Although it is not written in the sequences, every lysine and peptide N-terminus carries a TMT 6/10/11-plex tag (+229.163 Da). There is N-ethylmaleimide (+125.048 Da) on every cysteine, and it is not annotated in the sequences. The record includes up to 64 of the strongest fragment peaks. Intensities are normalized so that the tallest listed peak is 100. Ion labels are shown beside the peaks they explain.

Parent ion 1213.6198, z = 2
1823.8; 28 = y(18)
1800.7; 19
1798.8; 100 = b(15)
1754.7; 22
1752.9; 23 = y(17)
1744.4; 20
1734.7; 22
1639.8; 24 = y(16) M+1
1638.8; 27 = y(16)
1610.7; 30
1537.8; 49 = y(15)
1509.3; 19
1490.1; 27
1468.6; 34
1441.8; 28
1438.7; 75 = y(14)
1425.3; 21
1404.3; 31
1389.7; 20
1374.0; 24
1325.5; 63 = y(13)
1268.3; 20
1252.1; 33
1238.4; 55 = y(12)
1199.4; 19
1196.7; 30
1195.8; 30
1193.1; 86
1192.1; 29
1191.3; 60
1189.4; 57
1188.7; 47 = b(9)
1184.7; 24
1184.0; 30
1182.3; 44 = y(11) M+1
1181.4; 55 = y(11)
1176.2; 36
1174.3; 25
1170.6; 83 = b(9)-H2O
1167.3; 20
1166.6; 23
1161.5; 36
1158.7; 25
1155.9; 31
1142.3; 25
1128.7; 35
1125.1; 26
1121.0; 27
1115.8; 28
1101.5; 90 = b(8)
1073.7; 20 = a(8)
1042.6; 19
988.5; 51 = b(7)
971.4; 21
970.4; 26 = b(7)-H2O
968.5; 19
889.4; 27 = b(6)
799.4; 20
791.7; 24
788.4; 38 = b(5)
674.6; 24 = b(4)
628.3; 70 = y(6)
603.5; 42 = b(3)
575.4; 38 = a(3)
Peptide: D[Dehydrated]LYANTVLSGGTTMYPGIADR, tentative; D[Dehydrated]LYANTVLSGGTTMYPGLADR, tentative
Precursor neutral mass: 2425.225 Da

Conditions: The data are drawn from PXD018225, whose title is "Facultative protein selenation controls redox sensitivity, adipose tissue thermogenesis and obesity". Species: Mus musculus. The protease here was trypsin. Acquisition details: instrument LTQ Orbitrap Velos, fragmentation CID. MS2 resolution: low (0.5 m/z tolerance).